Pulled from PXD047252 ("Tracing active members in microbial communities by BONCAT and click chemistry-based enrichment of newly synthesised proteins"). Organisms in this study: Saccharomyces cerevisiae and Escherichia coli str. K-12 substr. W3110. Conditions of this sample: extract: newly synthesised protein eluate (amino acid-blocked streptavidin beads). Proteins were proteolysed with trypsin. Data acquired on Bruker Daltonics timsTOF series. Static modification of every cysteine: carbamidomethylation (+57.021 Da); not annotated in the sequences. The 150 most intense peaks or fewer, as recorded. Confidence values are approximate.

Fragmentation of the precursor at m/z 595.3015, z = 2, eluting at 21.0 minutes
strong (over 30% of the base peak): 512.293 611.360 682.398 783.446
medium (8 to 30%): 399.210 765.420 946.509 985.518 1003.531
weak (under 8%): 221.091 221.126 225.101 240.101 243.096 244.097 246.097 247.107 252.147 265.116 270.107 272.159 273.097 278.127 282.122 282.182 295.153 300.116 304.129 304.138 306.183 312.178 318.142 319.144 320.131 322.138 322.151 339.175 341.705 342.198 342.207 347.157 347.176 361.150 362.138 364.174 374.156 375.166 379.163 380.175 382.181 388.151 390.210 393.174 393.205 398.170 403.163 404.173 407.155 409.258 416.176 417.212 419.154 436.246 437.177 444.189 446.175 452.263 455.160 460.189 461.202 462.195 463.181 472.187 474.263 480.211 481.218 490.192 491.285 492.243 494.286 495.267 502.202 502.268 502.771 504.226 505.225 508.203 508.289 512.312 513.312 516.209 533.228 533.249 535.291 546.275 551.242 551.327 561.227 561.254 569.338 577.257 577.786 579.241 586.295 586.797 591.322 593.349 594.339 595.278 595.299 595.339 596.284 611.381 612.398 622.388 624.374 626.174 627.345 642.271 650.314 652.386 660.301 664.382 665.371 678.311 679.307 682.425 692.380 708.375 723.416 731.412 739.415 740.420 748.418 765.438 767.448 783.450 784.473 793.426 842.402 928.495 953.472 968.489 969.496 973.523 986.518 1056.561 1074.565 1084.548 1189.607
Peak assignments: y2 = 312.18 | y3 = 399.21 | y4 = 512.29 | y5 = 611.36 | y5^2 = 306.18 | y6 = 682.40 | y6^2 = 341.71 | y7 = 783.45 | y8 = 946.51 | y9 = 1003.53 | y9^2 = 502.27 | y10 = 1074.57 | b4 = 407.16 | b5 = 508.20 | b6 = 579.24 | b7 = 678.31 | y2-NH3 = 295.15 | y3-NH3 = 382.18 | y4-H2O = 494.29 | y4-NH3 = 495.27 | y5-H2O = 593.35 | y6-H2O = 664.38 | y6-NH3 = 665.37 | y7-H2O = 765.44 | y8-H2O = 928.50 | y9-H2O = 985.52 | y10-H2O = 1056.56 | b5-H2O = 490.19 | b6-H2O = 561.23 | b7-H2O = 660.30 | a4 = 379.16 | a5 = 480.21 | a6 = 551.24 | a7 = 650.31 | p-H2O^2 = 586.30 | p^2 = 595.30 | int. GY = 221.09 | int. YT-H2O = 247.11 | int. YT = 265.12 | int. TAV = 272.16 | int. GYT-H2O = 304.13 | int. GYT = 322.14 | int. AGYT = 393.17 | a5 13C = 481.22 | y9^2 13C = 502.77 | p-H2O^2 13C = 586.80 | y9-H2O 13C = 986.52
Best candidate: DAGYTAVISHR
Match confidence: 0.99
Molecular formula: C51H80N16O17 | Precursor error: -0.2 ppm | Bond coverage: 9 of 10 | Protein match: Enolase (eno, P0A6Q1) | Position in protein: 361-371 | Protein's organism: Escherichia coli | Precursor neutral mass: 1188.588 Da | Order taken from the database: H10-R11